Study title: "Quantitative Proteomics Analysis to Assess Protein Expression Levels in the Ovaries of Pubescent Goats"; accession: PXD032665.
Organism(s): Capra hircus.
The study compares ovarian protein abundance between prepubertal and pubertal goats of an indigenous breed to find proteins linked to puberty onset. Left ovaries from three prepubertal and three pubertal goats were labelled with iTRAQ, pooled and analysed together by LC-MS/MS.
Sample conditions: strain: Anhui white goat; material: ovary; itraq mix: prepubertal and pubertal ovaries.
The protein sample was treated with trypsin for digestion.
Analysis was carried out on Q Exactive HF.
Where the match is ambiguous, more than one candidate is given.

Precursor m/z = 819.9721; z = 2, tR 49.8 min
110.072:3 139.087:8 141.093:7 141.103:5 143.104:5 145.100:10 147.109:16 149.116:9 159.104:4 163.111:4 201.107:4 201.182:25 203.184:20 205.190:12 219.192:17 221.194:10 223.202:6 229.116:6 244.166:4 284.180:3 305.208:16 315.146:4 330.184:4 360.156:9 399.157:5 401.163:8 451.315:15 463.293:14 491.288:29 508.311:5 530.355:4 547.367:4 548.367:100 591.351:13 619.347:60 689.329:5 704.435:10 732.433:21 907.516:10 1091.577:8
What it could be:
1) [iTRAQ8plex]-WQIPFDPK[iTRAQ8plex], very high, 99%
Modifications: an iTRAQ 8-plex tag on the N-terminus and an iTRAQ 8-plex tag on K8; Elemental formula: C65[13C]14H119N17[15N]2O18; Intensity explained: 57%; Backbone bonds with an ion: 5 of 7; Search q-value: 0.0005; Taxon: Capra hircus; Observed mass: 1637.930 Da
Labelled peaks:
451.32  y1
548.37  y2
907.52  y5
491.29  b1
619.35  b2
732.43  b3
1091.58  b6
530.36  y2-H2O
463.29  a1
591.35  a2
704.44  a3
305.21  whole tag